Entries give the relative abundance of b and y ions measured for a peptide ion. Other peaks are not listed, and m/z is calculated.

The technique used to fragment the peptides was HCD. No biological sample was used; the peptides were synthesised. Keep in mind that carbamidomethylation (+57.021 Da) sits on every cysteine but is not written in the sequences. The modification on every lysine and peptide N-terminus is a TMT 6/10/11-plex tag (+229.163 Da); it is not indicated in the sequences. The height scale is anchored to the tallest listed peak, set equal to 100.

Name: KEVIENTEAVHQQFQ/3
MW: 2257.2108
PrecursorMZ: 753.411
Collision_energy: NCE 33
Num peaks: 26
147.076 12 y1
294.145 10 y2
294.218 1 b1²⁺
358.739 14 b2²⁺
408.273 15 b3²⁺
422.203 2 y3
464.815 11 b4²⁺
529.337 13 b5²⁺
550.262 3 y4
586.358 13 b6²⁺
636.882 14 b7²⁺
687.321 8 y5
701.403 49 b8²⁺
716.471 1 b2
736.922 100 b9²⁺
786.456 54 b10²⁺
815.539 2 b3
854.985 11 b11²⁺
857.426 1 y7
919.015 5 b12²⁺
928.623 2 b4
983.044 1 b13²⁺
1057.666 2 b5
1401.799 1 b8
1472.836 2 b9
1571.905 3 b10

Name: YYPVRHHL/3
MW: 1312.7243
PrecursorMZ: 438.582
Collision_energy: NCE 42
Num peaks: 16
132.102 9 y1
136.078 83 immonium Y
269.161 25 y2
379.725 1 y6²⁺
393.234 100 b1
406.220 5 y3
454.763 53 b5²⁺
523.293 4 b6²⁺
556.297 96 b2
562.321 5 y4
653.350 7 b3
661.389 4 y5
752.418 19 b4
758.442 9 y6
908.519 7 b5
921.505 1 y7

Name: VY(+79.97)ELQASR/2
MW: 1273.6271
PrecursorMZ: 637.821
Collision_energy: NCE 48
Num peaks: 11
175.119 100 y1
262.151 23 y2
329.239 65 b1
333.188 28 y3
461.247 18 y4
572.268 40 b2
574.331 25 y5
701.311 88 b3
703.373 5 y6
814.395 24 b4
942.453 6 b5

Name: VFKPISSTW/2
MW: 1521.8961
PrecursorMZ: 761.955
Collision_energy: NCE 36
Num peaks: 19
205.097 26 y1
306.145 20 y2
329.239 87 b1
465.812 14 b4²⁺
476.307 53 b2
480.209 3 y4
522.354 90 b5²⁺
565.871 100 b6²⁺
609.387 93 b7²⁺
659.910 64 b8²⁺
690.346 39 y6
833.565 56 b3
930.618 7 b4
1043.702 11 b5
1047.604 31 y7
1130.734 9 b6
1194.672 46 y8
1217.766 6 b7
1318.813 3 b8

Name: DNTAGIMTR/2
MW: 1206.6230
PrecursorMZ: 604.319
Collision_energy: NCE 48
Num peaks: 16
175.119 72 y1
276.167 12 y2
345.197 39 b1
407.207 8 y3
459.240 18 b2
520.291 3 y4
560.288 38 b3
577.313 8 y5
631.325 31 b4
648.350 9 y6
688.346 100 b5
749.397 4 y7
801.430 14 b6
863.440 21 y8
932.471 1 b7
1033.519 2 b8

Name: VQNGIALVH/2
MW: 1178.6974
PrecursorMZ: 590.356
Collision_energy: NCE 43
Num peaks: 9
156.077 100 y1
255.145 9 y2
329.239 13 b1
457.297 15 b2
571.340 11 b3
628.362 59 b4
741.446 46 b5
812.483 56 b6
925.567 11 b7

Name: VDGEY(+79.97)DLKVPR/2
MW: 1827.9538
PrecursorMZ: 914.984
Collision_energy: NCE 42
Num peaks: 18
175.119 29 y1
272.172 72 y2
329.239 42 b1
371.240 25 y3
421.295 6 y5²⁺
444.266 100 b2
501.287 8 b3
630.330 14 b4
693.355 6 y9²⁺
728.498 10 y4
729.868 5 b8²⁺
841.582 60 y5
873.359 3 b5
988.386 13 b6
1101.470 3 b7
1328.681 2 y8
1385.703 12 y9
1500.730 2 y10

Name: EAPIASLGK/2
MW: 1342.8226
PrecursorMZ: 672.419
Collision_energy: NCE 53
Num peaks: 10
359.213 100 b1
376.276 8 y1
430.250 33 b2
433.297 14 y2
527.303 11 b3
546.381 3 y3
633.413 3 y4
640.387 7 b4
704.450 3 y5
711.424 3 b5